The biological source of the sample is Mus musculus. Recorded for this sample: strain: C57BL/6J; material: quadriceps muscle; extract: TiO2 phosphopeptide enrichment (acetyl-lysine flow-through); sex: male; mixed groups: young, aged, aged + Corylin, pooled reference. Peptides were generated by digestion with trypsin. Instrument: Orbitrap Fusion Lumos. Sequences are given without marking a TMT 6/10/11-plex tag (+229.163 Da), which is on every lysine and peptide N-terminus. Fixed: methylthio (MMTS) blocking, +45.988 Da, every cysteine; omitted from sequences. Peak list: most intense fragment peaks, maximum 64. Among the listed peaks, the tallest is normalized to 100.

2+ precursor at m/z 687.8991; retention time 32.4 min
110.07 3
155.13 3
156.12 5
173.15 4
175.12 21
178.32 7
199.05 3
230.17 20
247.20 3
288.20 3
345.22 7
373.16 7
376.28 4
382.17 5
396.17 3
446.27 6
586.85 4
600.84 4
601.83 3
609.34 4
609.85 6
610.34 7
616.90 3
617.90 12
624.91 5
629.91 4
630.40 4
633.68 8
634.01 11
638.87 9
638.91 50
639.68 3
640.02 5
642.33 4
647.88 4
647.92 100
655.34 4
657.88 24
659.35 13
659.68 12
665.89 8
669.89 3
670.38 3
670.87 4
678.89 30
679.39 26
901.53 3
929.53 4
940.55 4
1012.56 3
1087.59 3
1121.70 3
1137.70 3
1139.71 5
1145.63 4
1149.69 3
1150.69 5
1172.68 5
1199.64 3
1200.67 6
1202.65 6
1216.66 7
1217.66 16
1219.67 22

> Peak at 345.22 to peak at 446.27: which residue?
The two peaks differ by 101.05; this matches threonine (T), residue mass 101.05.

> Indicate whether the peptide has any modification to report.
Yes, list phosphorylation on Y1.

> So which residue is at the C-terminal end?
The residue is arginine (R).

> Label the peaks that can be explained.
y_1 +R 175.12, y_2 +L 288.20, y_3 +G 345.22, y_4 +T 446.27, b_3 +Y[Phospho]KV 929.53, b_5 +TG 1087.59, b_6 +L 1200.67, b_6 2+ 600.84, b_4-H2O 1012.56, a_3 901.53, a_6 1172.68, parent-H3PO4 2+ 638.91, parent-H2O 2+ 678.89, parent-NH3 2+ 679.39, tag ion 230.17

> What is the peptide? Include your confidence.
Y[Phospho]KVTGLR [confident, 98%]

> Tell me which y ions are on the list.
y1, y2, y3 and y4.

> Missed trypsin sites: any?
Uncut after K2; total 1.

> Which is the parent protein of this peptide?
Titin (Ttn, A2ASS6), residues 18963 to 18969.

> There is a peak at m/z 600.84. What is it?
That's b_6 2+ at m/z 600.84, in other words the first 6 residues (YKVTGL), charge 2+.